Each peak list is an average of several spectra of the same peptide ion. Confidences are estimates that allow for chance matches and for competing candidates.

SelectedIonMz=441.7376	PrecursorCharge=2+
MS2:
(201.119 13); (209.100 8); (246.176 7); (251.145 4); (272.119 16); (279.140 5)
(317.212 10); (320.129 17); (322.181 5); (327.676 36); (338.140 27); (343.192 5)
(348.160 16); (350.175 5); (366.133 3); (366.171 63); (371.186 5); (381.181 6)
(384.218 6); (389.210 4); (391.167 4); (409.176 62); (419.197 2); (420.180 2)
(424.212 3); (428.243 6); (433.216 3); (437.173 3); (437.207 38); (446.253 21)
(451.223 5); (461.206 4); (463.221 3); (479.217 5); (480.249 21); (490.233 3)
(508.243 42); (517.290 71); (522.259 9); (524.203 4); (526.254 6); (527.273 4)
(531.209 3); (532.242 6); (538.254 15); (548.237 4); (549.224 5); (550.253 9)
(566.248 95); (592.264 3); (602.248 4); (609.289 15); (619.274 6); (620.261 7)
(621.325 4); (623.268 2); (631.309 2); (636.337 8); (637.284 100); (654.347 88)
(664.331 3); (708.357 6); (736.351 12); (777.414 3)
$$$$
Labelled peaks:
* 246.176 = y2 +VK
* 317.212 = y3 +A
* 446.253 = y4 +E
* 517.290 = y5 +A
* 654.347 = y6 +H
* 327.676 = y6++
* 384.218 = y7++ +I
* 366.171 = b3 +DIH
* 437.207 = b4 +A
* 566.248 = b5 +E
* 637.284 = b6 +A
* 736.351 = b7 +V
* 428.243 = y4-H2O
* 636.337 = y6-H2O
* 348.160 = b3-H2O
* 419.197 = b4-H2O
* 548.237 = b5-H2O
* 619.274 = b6-H2O
* 201.119 = a2
* 538.254 = a5
* 609.289 = a6
* 708.357 = a7
* 433.216 = parent-NH3++
* 209.100 = int. HA
* 251.145 = int. IH
* 272.119 = int. AEA
* 320.129 = int. HAE-H2O
* 322.181 = int. IHA
* 338.140 = int. HAE
* 371.186 = int. AEAV
* 409.176 = int. HAEA
* 451.223 = int. IHAE
Suggested sequence: DIHAEAVK
Est. probability: 0.99
Formula: C38H63N11O13 | Calculated mass: 881.4607 Da | Intensity explained: 81% | Bond coverage: 7 of 7 | Residues the ladder does not order: none

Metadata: Sampled organism(s): Zea mays. These are CID spectra.